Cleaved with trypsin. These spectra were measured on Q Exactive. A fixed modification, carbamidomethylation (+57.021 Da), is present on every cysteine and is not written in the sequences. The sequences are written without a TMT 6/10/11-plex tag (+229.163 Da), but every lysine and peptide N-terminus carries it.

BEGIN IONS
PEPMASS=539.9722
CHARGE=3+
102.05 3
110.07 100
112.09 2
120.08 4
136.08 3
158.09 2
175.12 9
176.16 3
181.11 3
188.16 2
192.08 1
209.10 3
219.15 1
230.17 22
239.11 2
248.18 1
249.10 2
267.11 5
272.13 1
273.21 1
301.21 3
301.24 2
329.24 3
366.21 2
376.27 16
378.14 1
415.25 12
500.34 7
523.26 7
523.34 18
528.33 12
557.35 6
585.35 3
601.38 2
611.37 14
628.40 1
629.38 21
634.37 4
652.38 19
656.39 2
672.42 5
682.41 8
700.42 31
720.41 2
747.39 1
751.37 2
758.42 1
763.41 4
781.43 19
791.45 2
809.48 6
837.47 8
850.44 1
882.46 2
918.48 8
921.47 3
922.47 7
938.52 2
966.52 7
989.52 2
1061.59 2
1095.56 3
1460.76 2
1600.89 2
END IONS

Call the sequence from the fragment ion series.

Precursor m/z 539.9722 at 3+ works out to 1616.895 Da neutral mass.

The y-ion series, read from the C-terminus, with a start of 19.018 (water plus a proton):
y1 376.27: +357.25 = K(+229.16)
y2 523.34: +147.07 = F
y3 652.38: +129.04 = E
y4 781.43: +129.05 = E
y5 918.48: +137.05 = H
y6 989.52: +71.04 = A
Difference between MH+ and the last y ion: 628.38 = an unassigned stretch

Stepping through the b ions from the N-terminus, beginning from a proton (1.007):
b1 301.21: +300.20 = A with the terminal +229.16
b2 415.25: +114.04 = N
b3 528.33: +113.08 = L/I
b4 629.38: +101.05 = T
b5 700.42: +71.04 = A
b6 837.47: +137.05 = H
b7 966.52: +129.05 = E
b8 1095.56: +129.04 = E
(MH+ - H2O) less the final b ion: 504.33 = perhaps F + K(+229.16) (order unknown)

Answer: the peptide is ANITAHEEFK, with calculated mass 1616.893 Da. These steps cannot tell L from I.

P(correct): 99%
Fragment assignments:
mz,ion
110.07,imm(H)
700.42,b5
230.17,tag ion
629.38,b4
781.43,y4
652.38,y3
523.34,y2
376.27,y1
611.37,b4-H2O
415.25,b2
528.33,b3
918.48,y5
682.41,b5-H2O
837.47,b6
966.52,b7
500.34,a3
809.48,a6
267.11,HE internal
672.42,a5
120.08,imm(F)
763.41,y4-H2O
634.37,y3-H2O
209.10,AH internal
181.11,AH-CO internal
1095.56,b8
301.21,b1
102.05,imm(E)
249.10,HE-H2O internal
239.11,HE-CO internal
938.52,a7
601.38,a4
989.52,y6
273.21,a1